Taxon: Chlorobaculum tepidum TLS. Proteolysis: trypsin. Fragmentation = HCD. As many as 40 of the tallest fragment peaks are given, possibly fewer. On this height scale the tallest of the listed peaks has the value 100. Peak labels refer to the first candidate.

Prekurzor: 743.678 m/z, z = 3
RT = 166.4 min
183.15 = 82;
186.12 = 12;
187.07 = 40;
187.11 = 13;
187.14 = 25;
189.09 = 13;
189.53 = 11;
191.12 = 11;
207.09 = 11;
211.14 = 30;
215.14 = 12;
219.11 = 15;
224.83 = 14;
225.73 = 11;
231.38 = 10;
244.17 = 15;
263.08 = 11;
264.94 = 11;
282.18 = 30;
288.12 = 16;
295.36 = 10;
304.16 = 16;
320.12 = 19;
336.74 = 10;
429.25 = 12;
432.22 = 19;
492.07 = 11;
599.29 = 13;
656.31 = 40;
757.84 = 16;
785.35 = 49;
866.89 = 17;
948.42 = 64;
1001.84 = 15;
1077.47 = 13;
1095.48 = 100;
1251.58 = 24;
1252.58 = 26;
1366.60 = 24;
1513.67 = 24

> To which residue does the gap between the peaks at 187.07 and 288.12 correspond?
Delta = 101.05; match: threonine (T) (residue mass 101.05).

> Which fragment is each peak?
304.16: y2 +ER
432.22: y3 +Q
656.31: y5 +SH
785.35: y6 +E
948.42: y7 +Y
1095.48: y8 +F
1251.58: y10 +GV
1366.60: y11 +D
1513.67: y12 +F
187.07: b2 +GE
288.12: b3 +T
1077.47: y8-H2O
183.15: internal-PI-CO
191.12: internal-AF-CO
211.14: internal-PI
219.11: internal-AF
282.18: internal-PIA
320.12: internal-FDG
429.25: internal-PIAF
1252.58: y10 isotope

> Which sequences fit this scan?
- GETPIAFFDGVFYESHQER (confidence 99%)

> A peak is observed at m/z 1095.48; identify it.
m/z 1095.48 corresponds to y8, i.e. the last 8 residues (FYESHQER), charge 1+.